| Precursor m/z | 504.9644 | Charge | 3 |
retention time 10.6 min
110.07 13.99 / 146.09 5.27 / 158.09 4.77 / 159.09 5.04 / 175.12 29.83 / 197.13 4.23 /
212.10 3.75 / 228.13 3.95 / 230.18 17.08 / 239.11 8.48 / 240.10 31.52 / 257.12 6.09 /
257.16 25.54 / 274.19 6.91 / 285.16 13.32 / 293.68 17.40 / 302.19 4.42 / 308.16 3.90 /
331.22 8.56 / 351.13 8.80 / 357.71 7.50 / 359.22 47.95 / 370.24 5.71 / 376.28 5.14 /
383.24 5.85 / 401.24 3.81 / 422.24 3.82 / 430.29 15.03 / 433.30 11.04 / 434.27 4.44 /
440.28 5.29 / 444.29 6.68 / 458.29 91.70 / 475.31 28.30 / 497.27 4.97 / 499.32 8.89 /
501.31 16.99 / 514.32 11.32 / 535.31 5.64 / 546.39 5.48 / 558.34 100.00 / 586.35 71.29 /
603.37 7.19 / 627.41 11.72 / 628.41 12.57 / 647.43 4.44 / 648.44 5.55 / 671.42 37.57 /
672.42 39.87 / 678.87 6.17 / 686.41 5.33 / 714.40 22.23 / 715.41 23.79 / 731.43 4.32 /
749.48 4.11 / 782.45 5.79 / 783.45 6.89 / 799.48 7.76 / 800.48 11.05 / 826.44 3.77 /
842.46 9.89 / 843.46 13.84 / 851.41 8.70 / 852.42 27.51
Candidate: (+229.16)-EVQQQLGGGIVR [confident, 99%]
Calculated monoisotopic mass: 1511.8623 Da; Precursor error: +6.0 ppm; Protein: ATP synthase subunit beta (atpD, P0ABB6); Residues: 42-53; Species: Escherichia coli; Observed mass: 1511.871 Da; Stretches of unproven order: E1-Q3, G9-I10
Marked peaks:
110.07 13.99 <?> / 146.09 5.27 <?> / 158.09 4.77 <y1-17> / 159.09 5.04 <?> / 175.12 29.83 <y1> / 197.13 4.23 <?> /
212.10 3.75 <?> / 228.13 3.95 <int. VQ> / 230.18 17.08 <?> / 239.11 8.48 <?> / 240.10 31.52 <?> / 257.12 6.09 <int. QQ> /
257.16 25.54 <y2-17> / 274.19 6.91 <y2> / 285.16 13.32 <int. LGGG> / 293.68 17.40 <?> / 302.19 4.42 <?> / 308.16 3.90 <?> /
331.22 8.56 <?> / 351.13 8.80 <?> / 357.71 7.50 <?> / 359.22 47.95 <?> / 370.24 5.71 <y3-17> / 376.28 5.14 <?> /
383.24 5.85 <?> / 401.24 3.81 <?> / 422.24 3.82 <?> / 430.29 15.03 <?> / 433.30 11.04 <?> / 434.27 4.44 <?> /
440.28 5.29 <?> / 444.29 6.68 <y4> / 458.29 91.70 <?> / 475.31 28.30 <?> / 497.27 4.97 <?> / 499.32 8.89 <?> /
501.31 16.99 <y5> / 514.32 11.32 <?> / 535.31 5.64 <?> / 546.39 5.48 <?> / 558.34 100.00 <y6> / 586.35 71.29 <b3> /
603.37 7.19 <?> / 627.41 11.72 <?> / 628.41 12.57 <?> / 647.43 4.44 <?> / 648.44 5.55 <?> / 671.42 37.57 <y7> /
672.42 39.87 <?> / 678.87 6.17 <?> / 686.41 5.33 <?> / 714.40 22.23 <b4> / 715.41 23.79 <?> / 731.43 4.32 <?> /
749.48 4.11 <?> / 782.45 5.79 <y8-17> / 783.45 6.89 <?> / 799.48 7.76 <y8> / 800.48 11.05 <?> / 826.44 3.77 <?> /
842.46 9.89 <b5> / 843.46 13.84 <?> / 851.41 8.70 <?> / 852.42 27.51 <?>

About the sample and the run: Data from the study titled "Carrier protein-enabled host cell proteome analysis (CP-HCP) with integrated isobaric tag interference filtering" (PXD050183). Species of origin: Escherichia coli. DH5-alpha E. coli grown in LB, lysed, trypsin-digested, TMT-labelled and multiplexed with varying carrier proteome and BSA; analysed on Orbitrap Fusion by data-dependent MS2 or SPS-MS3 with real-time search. Sample conditions: strain: DH5-alpha; material: cell lysate digest; medium: LB broth. The peptides come from proteins digested with trypsin. Setup: Orbitrap Fusion, HCD.